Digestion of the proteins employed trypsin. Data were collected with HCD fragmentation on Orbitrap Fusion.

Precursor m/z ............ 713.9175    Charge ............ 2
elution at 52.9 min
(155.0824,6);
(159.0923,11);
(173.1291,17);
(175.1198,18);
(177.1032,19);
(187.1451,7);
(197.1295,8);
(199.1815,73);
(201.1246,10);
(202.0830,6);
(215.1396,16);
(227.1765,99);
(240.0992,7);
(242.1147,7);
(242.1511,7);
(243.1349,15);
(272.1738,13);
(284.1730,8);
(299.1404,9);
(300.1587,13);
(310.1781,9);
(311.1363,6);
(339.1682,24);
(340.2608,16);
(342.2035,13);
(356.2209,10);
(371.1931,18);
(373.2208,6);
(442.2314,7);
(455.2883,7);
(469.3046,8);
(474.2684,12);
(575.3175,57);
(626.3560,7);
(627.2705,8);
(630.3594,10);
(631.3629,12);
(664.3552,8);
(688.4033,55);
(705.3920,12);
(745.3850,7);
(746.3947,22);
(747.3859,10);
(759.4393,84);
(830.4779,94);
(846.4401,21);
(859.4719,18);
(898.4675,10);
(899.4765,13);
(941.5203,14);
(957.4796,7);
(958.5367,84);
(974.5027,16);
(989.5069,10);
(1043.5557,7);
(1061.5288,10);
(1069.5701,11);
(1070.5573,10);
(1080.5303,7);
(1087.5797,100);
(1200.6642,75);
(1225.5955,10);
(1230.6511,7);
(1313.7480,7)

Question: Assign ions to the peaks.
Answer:
  175.1198 y1
  272.1738 y2
  373.2208 y3
  474.2684 y4
  575.3175 y5
  688.4033 y6
  759.4393 y7
  830.4779 y8
  958.5367 y9
  1087.5797 y10
  1200.6642 y11
  1313.7480 y12
  227.1765 b2
  340.2608 b3
  469.3046 b4
  1069.5701 y10-H2O
  1070.5573 y10-NH3
  199.1815 a2
  187.1451 internal-IT-CO
  197.1295 internal-IT-H2O
  215.1396 internal-IT
  243.1349 internal-LE
  300.1587 internal-TTP
  356.2209 internal-LLE
  371.1931 internal-LEQ
  442.2314 internal-LEQA

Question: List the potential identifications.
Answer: ILLEQAAITTTPR
Conf.: 0.99

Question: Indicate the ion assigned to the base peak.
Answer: mz=1087.5797; ion=y10; description=the last 10 residues (EQAAITTTPR), charge 1+